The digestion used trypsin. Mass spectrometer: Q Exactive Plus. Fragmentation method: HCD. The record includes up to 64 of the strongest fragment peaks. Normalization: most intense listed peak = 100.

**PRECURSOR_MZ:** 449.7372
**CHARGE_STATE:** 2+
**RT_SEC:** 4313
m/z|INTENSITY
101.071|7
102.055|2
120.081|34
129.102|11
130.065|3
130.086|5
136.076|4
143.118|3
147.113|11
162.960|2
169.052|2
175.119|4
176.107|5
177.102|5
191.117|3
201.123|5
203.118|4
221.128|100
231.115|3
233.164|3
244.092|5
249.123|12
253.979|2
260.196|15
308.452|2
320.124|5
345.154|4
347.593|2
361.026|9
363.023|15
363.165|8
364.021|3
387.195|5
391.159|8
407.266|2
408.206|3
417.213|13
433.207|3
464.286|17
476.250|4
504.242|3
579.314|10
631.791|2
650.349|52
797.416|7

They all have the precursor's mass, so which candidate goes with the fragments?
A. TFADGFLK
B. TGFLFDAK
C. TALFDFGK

Choice A, TFADGFLK. Matched fragment ions of the b and y series: 8 for A, 2 for B and 2 for C.

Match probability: 99%
Explained peaks:
mz,ion
120.081,Imm-F
129.102,y1-H2O
130.086,y1-NH3
147.113,y1
221.128,a2
231.115,b2-H2O
244.092,internal ADG
249.123,b2
260.196,y2
320.124,internal DGF
391.159,internal FADG
407.266,y3
433.207,internal DGFL
464.286,y4
579.314,y5
650.349,y6
797.416,y7